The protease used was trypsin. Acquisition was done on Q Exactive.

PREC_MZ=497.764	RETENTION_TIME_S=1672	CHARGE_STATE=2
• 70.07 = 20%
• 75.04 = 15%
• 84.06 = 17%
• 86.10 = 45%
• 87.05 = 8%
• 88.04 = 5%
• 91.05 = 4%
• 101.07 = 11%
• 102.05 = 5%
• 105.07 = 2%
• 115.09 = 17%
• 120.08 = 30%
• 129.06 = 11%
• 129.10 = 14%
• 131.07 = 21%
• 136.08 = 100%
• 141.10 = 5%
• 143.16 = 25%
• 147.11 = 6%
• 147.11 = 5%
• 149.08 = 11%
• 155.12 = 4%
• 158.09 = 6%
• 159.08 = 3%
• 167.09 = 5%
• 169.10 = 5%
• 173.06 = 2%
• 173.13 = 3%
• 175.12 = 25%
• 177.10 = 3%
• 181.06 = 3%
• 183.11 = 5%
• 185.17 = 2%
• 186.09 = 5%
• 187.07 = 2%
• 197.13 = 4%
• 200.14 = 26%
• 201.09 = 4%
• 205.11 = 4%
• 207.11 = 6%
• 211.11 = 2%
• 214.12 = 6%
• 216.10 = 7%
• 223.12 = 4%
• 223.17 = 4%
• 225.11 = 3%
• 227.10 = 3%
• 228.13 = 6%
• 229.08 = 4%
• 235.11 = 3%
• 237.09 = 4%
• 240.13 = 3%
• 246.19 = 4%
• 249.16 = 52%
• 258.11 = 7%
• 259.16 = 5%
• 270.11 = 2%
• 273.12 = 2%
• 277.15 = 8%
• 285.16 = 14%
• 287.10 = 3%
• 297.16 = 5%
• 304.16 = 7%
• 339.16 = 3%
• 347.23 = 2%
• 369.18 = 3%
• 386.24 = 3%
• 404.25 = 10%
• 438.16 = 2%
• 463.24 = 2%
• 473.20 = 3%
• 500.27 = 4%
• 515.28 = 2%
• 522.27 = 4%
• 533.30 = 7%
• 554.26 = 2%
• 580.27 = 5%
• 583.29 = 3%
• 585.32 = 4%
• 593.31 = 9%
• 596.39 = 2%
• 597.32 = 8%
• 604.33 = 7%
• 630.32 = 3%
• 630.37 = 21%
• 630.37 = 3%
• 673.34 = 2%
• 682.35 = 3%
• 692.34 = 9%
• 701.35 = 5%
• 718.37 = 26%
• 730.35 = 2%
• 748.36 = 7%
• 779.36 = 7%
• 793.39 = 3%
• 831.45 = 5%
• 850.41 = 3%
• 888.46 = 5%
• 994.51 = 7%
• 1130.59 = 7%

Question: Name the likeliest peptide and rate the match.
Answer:
- YLNAEGTVK | confident

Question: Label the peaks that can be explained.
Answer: 86.10 imm L/I | 102.05 imm E | 129.10 y1-H2O | 136.08 imm Y | 147.11 y1 | 249.16 a2 | 277.15 b2 | 347.23 y3 | 386.24 y4-H2O | 404.25 y4 | 515.28 y5-H2O | 533.30 y5 | 604.33 y6 | 701.35 y7-NH3 | 718.37 y7 | 831.45 y8
Likely co-fragmented peptide: AAAGEAAFER, charge 2, m/z 496.74; its peaks: 175.12 y1 | 214.12 b3 | 304.16 y2 | 522.27 y4 | 593.31 y5 | 779.36 y7 | 850.41 y8